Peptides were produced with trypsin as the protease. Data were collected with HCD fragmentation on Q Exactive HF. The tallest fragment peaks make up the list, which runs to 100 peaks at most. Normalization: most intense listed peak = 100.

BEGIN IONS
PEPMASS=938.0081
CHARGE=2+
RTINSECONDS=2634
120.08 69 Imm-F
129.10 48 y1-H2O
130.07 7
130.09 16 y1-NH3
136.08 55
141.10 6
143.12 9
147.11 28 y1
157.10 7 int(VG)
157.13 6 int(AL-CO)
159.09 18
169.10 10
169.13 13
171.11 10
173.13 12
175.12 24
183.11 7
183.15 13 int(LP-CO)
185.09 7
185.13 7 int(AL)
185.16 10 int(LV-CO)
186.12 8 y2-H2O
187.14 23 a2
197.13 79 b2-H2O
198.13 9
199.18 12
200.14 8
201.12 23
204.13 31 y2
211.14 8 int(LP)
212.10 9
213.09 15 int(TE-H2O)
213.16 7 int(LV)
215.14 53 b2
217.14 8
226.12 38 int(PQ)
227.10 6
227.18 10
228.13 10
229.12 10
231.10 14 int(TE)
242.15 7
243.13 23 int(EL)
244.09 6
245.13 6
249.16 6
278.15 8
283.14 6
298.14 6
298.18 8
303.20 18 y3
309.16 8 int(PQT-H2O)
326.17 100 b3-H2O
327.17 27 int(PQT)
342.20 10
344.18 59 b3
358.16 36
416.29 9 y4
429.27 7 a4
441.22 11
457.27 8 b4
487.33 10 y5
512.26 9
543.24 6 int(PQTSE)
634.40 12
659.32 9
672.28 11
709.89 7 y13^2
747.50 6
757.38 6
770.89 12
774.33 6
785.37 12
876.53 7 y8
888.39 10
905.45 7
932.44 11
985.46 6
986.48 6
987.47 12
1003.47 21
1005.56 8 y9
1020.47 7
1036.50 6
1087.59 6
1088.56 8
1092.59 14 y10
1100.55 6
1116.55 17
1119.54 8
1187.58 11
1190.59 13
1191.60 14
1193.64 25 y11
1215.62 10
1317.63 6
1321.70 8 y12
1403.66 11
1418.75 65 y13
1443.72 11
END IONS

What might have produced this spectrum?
{"ITELPQTSEELFALVGK": "99%"}

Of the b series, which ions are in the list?
b2, b3 and b4.